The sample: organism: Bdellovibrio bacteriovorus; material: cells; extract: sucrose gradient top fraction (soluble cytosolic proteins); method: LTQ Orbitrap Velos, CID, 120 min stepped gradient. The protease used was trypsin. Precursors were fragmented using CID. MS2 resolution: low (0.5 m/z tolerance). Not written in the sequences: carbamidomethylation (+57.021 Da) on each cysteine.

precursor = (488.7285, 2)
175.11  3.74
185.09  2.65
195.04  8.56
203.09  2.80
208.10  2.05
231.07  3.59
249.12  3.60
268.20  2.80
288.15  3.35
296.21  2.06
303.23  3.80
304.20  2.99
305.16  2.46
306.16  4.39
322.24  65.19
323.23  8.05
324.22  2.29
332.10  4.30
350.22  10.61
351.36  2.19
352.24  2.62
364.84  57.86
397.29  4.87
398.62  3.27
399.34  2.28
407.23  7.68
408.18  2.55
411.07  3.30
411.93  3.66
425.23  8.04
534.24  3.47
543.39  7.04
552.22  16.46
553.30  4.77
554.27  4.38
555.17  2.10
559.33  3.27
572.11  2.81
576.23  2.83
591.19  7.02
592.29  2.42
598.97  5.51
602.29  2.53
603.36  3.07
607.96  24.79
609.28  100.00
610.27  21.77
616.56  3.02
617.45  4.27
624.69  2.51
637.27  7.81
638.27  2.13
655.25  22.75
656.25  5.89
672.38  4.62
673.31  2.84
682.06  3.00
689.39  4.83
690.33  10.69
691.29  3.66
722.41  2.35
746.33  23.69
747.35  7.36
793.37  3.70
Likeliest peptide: TEHGTEFR
Confidence: 0.99
Competing matches: nothing close
Chemical formula: C41H61N13O15 | Error: +1.5 ppm | From protein: Uncharacterized protein (B9G79_09785, A0A1Z3N8T5) | Residues: 223-230 | Measured neutral mass: 975.442 Da
Fragment matches: y1 175.11 | y2 322.24 | y4 552.22 | y5 609.28 | y6 746.33 | b2 231.07 | b4 425.23 | b6 655.25 | y4-H2O 534.24 | y6-H2O(2+) 364.84 | b3-H2O 350.22 | b4-H2O 407.23 | b6-H2O 637.27 | a2 203.09 | b3-H2O iso1 351.36 | b4-H2O iso1 408.18 | y4 iso1 553.30 | y5 iso1 610.27 | b6-H2O iso1 638.27 | b6 iso1 656.25 | y6 iso1 747.35